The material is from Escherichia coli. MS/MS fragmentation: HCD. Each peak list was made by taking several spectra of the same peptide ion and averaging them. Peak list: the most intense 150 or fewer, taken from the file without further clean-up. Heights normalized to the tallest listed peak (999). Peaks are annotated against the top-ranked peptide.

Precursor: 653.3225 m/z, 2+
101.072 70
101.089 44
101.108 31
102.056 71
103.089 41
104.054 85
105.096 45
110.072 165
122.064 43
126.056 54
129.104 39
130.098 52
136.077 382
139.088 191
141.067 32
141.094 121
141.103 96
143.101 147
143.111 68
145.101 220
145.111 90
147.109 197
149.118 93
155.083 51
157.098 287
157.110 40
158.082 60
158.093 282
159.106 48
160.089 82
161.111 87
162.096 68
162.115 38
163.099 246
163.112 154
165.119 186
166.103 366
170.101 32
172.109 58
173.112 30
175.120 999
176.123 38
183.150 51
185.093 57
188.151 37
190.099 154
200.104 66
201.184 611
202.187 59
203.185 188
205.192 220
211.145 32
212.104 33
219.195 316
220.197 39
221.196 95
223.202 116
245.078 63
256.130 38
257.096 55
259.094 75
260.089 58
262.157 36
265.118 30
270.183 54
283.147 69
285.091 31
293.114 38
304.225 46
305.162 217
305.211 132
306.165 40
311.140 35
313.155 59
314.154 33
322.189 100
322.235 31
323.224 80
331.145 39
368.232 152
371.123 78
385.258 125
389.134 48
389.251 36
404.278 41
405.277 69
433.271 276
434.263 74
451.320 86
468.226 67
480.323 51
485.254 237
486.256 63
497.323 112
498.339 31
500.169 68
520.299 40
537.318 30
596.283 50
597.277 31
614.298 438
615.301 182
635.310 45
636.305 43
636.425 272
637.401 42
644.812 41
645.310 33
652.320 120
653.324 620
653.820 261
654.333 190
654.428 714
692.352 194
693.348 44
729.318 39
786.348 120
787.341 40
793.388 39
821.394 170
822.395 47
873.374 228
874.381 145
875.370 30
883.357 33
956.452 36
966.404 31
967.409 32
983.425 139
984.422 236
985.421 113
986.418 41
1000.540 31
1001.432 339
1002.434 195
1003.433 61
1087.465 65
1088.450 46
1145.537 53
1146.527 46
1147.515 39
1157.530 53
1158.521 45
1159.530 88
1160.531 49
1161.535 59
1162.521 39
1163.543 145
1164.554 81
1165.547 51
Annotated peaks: [(175.120, "y1 +R"), (322.189, "y2 +F"), (485.254, "y3 +Y"), (614.298, "y4 +E"), (729.318, "y5 +D"), (786.348, "y6 +G"), (873.374, "y7 +S"), (433.271, "b1 +(+304.21)-Q"), (520.299, "b2 +S"), (692.352, "b4 +GD"), (821.394, "b5 +E"), (157.110, "y1-H2O"), (158.093, "y1-NH3"), (305.162, "y2-NH3"), (468.226, "y3-NH3"), (596.283, "y4-H2O"), (597.277, "y4-NH3"), (967.409, "b6-NH3"), (405.277, "a1"), (644.812, "parent-NH3++"), (653.324, "parent++"), (260.089, "int SGD"), (389.134, "int SGDE"), (101.072, "immonium Q"), (102.056, "immonium E"), (136.077, "immonium Y"), (305.211, "tag ion"), (176.123, "y1 13C"), (306.165, "y2-NH3 13C"), (486.256, "y3 13C"), (615.301, "y4 13C"), (645.310, "parent-NH3++ 13C"), (653.820, "parent++ 13C"), (654.333, "parent++ 13C2"), (693.348, "b4 13C"), (787.341, "y6 13C"), (822.395, "b5 13C"), (874.381, "y7 13C"), (875.370, "y7 13C2")]
Match: (+304.21)-QSGDEYFR
ID confidence: secure
Modified residues: an iTRAQ 8-plex tag on the N-terminus
Formula: C50[13C]7H84N15[15N]O19
Bond coverage: 7 of 7
Protein: Arginine--tRNA ligase (argS, P11875)
Location: 218-225
Species: Escherichia coli
Stretches of unproven order: none